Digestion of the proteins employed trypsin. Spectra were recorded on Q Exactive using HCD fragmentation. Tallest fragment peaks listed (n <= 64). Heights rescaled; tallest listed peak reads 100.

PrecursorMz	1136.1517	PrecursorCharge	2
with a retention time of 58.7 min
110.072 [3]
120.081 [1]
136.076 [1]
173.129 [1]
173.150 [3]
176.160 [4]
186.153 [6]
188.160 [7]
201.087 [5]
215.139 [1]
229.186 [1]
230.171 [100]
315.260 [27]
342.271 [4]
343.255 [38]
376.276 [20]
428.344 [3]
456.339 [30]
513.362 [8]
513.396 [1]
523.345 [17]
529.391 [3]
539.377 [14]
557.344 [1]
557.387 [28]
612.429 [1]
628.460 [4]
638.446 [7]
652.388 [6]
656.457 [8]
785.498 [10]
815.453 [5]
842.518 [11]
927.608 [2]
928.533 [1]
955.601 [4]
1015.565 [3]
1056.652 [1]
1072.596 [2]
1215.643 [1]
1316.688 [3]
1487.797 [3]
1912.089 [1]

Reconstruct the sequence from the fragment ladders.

Precursor m/z 1136.1517 at 2+ works out to 2270.289 Da neutral mass.

y ions in order from the C-terminus, measured from water plus a proton (19.018):
y1 376.276: +357.258 = K(+229.16)
y2 523.345: +147.069 = F
y3 652.388: +129.043 = E
y4 815.453: +163.065 = Y
y5 928.533: +113.080 = L/I
y6 1015.565: +87.032 = S
y7 1072.596: +57.031 = G
y8 1215.643: +143.047 = E(+14.02)
y9 1316.688: +101.045 = T
Between the last y ion and the whole peptide (MH+): 954.61 = a gap of unknown composition

b ladder, read from the N-terminal end, beginning with a proton (1.007):
b1 343.255: +342.248 = L/I with the terminal +229.16
b2 456.339: +113.084 = L/I
b3 557.387: +101.048 = T
b4 656.457: +99.070 = V
b5 785.498: +129.041 = E
b6 842.518: +57.020 = G
b7 955.601: +113.083 = L/I
b8 1056.652: +101.051 = T

Sequence matched: (+229.16)-ILTVEGLTE(+14.02)GSLYEFK(+229.16) (theoretical mass 2270.282 Da). The steps do not tell L from I, so the letters chosen there are not shown by the ladders.

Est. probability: 90%
Assigned peaks:
immonium F 120.08
immonium Y 136.08
internal E(+14.02)G 201.09
internal LT 215.14
tag ion 230.17
a1 315.26
b1 343.26
y1 376.28
a2 428.34
b2 456.34
y2 523.35
a3 529.39
b3-H2O 539.38
b3 557.39
a4 628.46
b4-H2O 638.45
y3 652.39
b4 656.46
b5 785.50
y4 815.45
b6 842.52
a7 927.61
y5 928.53
b7 955.60
y6 1015.57
b8 1056.65
y7 1072.60
y8 1215.64
y9 1316.69